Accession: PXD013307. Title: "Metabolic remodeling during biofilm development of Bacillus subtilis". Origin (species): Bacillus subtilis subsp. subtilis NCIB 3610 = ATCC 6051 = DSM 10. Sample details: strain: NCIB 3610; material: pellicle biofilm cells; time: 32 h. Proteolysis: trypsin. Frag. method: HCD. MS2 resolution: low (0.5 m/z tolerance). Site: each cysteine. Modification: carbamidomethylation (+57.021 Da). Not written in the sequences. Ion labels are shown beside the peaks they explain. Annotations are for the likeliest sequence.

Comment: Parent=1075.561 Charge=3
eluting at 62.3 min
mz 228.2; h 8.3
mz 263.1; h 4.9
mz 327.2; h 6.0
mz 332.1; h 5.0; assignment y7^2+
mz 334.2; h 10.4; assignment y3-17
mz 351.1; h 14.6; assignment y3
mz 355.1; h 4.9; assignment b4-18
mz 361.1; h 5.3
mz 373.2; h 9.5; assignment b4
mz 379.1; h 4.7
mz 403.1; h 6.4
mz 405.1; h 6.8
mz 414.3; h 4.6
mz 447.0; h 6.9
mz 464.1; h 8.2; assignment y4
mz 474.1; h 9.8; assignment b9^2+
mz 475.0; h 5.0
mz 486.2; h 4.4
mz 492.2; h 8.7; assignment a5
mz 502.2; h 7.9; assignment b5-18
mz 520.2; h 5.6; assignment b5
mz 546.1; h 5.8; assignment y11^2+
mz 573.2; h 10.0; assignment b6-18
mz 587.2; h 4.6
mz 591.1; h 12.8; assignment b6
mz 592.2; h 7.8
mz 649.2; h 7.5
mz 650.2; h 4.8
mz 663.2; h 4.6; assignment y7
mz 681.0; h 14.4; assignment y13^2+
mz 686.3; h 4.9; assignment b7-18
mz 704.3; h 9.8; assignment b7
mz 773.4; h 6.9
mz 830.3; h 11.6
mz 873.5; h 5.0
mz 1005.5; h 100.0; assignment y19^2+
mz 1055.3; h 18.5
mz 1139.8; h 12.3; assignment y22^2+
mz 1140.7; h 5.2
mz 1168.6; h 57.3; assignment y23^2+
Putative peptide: SAVDFALWGGLVPGHIEDIRPMAEAGAIGFK, 90%
Mods: none
Theoretical neutral mass: 3223.6488 Da
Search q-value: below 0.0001
Source protein: Allantoinase (allB, O32137)
Residues: 117-147
Organism: Bacillus subtilis